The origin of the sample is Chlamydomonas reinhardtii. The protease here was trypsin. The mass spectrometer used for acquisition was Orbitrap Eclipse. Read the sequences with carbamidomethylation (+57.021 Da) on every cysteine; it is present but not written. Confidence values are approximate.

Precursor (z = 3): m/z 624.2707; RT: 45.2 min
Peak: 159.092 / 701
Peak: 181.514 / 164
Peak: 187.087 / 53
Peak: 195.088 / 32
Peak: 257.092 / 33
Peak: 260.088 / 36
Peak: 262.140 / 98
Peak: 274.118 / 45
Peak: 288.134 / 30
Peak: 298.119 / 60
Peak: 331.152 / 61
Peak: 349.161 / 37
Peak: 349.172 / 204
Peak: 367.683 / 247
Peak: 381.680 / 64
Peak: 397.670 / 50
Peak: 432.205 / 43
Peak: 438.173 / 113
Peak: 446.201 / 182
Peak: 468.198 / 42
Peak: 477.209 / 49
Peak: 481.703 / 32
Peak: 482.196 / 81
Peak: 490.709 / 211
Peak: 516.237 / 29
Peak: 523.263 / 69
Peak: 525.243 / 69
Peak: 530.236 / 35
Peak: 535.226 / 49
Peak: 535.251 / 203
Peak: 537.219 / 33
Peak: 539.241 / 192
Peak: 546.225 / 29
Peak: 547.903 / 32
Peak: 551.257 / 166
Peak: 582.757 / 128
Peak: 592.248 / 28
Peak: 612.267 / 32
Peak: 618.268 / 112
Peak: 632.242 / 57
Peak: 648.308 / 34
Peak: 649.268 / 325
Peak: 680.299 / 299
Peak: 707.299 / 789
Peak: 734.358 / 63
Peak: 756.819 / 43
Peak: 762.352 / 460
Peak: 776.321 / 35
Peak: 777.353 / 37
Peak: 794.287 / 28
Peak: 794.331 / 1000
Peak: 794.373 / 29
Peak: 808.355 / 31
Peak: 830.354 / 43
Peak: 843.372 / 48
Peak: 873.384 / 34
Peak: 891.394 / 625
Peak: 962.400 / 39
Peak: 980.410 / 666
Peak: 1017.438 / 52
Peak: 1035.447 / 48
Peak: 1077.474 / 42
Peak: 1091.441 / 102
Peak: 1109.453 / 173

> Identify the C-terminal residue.
Lysine, symbol K.

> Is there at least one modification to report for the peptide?
No.

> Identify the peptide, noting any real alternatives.
NPHGEGGIEWSGDWSDK
Estimated confidence: 0.99

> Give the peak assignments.
262.140 (y2+), 349.172 (y3+), 535.251 (y4+), 707.299 (y6+), 794.331 (y7+), 397.670 (y7++), 980.410 (y8+), 490.709 (y8++), 1109.453 (y9+), 830.354 (y15++), 349.161 (b3+), 535.226 (b5+), 592.248 (b6+), 649.268 (b7+), 762.352 (b8+), 381.680 (b8++), 891.394 (b9+), 446.201 (b9++), 1077.474 (b10+), 539.241 (b10++), 582.757 (b11++), 776.321 (y7-H2O+), 962.400 (y8-H2O+), 481.703 (y8-H2O++), 482.196 (y8-NH3++), 1091.441 (y9-H2O+), 546.225 (y9-H2O++), 331.152 (b3-H2O+), 632.242 (b7-NH3+), 873.384 (b9-H2O+), 530.236 (b10-H2O++), 734.358 (a8+), 618.268 (p-H2O+++), 195.088 (internal HG), 260.088 (internal SGD), 274.118 (internal WS), 159.092 (W immonium)

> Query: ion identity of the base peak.
m/z: 794.331 | Ion: y7+ | Description: the last 7 residues (SGDWSDK), charge 1+

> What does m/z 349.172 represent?
The signal at m/z 349.172 is annotated y3+: the last 3 residues (SDK), charge 1+.

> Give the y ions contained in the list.
y2, y3, y4, y6, y7, y8, y9 and y15.